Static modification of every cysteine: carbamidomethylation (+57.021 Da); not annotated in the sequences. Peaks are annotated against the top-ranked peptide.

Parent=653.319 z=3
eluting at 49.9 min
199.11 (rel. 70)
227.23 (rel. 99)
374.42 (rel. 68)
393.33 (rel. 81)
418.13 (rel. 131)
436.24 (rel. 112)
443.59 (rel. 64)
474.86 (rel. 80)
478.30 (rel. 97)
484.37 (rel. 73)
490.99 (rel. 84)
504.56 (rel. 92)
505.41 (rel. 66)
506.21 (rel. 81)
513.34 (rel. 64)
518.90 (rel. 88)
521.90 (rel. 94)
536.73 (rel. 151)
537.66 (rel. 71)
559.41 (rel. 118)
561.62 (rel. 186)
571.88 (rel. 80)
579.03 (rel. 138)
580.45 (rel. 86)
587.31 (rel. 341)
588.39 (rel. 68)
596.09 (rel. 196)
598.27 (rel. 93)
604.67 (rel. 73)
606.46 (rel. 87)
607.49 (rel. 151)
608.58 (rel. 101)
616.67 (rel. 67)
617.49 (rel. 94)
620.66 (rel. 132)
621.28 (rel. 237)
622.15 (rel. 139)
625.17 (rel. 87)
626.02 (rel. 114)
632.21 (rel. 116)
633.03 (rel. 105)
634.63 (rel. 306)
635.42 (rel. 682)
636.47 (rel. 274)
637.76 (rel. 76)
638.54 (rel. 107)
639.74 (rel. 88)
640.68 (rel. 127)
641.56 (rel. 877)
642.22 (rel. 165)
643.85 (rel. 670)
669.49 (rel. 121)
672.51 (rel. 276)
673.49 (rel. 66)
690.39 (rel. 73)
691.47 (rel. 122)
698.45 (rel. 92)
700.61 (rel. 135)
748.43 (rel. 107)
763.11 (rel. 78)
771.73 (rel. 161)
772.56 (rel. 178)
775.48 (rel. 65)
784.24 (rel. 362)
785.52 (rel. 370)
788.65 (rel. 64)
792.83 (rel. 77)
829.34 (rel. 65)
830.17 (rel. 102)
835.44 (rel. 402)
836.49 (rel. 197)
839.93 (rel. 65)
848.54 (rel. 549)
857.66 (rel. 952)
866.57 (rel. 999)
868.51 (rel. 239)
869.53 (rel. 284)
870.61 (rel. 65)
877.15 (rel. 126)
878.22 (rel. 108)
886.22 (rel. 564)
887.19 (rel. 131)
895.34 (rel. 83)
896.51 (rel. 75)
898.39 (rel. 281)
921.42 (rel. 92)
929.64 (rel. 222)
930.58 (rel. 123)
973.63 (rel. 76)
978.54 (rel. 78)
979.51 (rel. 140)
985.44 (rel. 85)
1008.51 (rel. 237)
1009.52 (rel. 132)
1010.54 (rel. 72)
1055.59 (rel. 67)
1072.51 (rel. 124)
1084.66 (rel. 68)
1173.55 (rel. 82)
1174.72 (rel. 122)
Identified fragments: 227.23 is b2+ | 374.42 is b3+ | 484.37 is y8-H2O++ | 506.21 is y4+ | 536.73 is y9++ | 559.41 is b5+ | 587.31 is y10++ | 621.28 is y5+ | 643.85 is y11++ | 669.49 is b12++ | 672.51 is b6+ | 673.49 is b6+ isotope | 700.61 is y12++ | 775.48 is b14-H2O++ | 784.24 is y6+ | 785.52 is b7+ | 792.83 is y14++ | 866.57 is y15++ | 898.39 is y7+ | 973.63 is b9+ | 985.44 is y8+ | 1072.51 is y9+ | 1173.55 is y10+ | 1174.72 is b11+
Suggested sequence: LIFGQLLTSSNYDDDEK (high)
Modifications: none
Bonds covered: 11 of 16
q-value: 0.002
Neutral mass: 1956.935 Da
Specificity: one end was not made by the enzyme
Stretches of unproven order: G4-Q5, D14-K17

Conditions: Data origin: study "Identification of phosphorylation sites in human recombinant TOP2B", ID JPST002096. organism=Homo sapiens. Recorded for this sample: strain: HEK293 (protein source); material: recombinant deubiquitinated TOP2B protein, gel band; treatment: ERK2 kinase; method: nano C18 LC-MS/MS, LTQ-Orbitrap Velos Pro, CID top-10. Protease for the digest: trypsin. Fragmentation by CID. MS2 resolution: low (0.5 m/z tolerance).